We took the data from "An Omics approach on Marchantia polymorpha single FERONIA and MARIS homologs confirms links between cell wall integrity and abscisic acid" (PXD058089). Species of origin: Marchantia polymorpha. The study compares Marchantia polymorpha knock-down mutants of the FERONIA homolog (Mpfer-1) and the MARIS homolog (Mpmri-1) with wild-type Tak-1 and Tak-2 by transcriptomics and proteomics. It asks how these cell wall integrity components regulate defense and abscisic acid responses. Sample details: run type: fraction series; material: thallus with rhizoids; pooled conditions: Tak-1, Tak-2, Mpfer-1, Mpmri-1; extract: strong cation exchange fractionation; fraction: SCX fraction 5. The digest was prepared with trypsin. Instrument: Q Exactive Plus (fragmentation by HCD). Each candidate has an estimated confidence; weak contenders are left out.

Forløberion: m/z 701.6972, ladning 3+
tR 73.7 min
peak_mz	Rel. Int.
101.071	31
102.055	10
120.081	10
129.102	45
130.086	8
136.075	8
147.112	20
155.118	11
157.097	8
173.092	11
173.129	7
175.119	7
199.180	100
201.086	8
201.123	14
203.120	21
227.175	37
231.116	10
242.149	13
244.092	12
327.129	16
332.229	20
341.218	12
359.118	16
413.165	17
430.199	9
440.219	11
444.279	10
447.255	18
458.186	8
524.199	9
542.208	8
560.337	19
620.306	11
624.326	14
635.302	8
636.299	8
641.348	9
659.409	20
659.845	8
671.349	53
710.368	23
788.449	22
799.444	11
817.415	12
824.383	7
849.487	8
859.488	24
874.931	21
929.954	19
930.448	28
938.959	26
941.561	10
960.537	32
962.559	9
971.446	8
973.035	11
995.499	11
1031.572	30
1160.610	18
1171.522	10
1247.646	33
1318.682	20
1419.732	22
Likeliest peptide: ILQDDVTASEATAEVIDGKK (confidence 0.99)
Formula: C89H151N23O35 | Precursor error: -2.1 ppm | Cleavages seen: 17 of 19 | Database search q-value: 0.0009 | Protein match: Uncharacterized protein (MARPO_0012s0185, A0A2R6XJG1) | Species: Marchantia polymorpha | Residues the ladder does not order: D5-V6, G18-K19
Matched peaks: 147.112 [y1] | 332.229 [y3] | 447.255 [y4] | 560.337 [y5] | 659.409 [y6] | 788.449 [y7] | 859.488 [y8] | 960.537 [y9] | 1031.572 [y10] | 1160.610 [y11] | 1247.646 [y12] | 624.326 [y12++] | 1318.682 [y13] | 659.845 [y13++] | 1419.732 [y14] | 710.368 [y14++] | 817.415 [y16++] | 874.931 [y17++] | 938.959 [y18++] | 995.499 [y19++] | 227.175 [b2] | 129.102 [y1-H2O] | 130.086 [y1-NH3] | 929.954 [y18-H2O++] | 930.448 [y18-NH3++] | 199.180 [a2] | 173.092 [internal-TA] | 173.129 [internal-VT-CO] | 201.086 [internal-EA] | 201.123 [internal-VT] | 242.149 [internal-LQ] | 244.092 [internal-QD] | 359.118 [internal-QDD] | 458.186 [internal-QDDV] | 101.071 [imm. Q] | 102.055 [imm. E]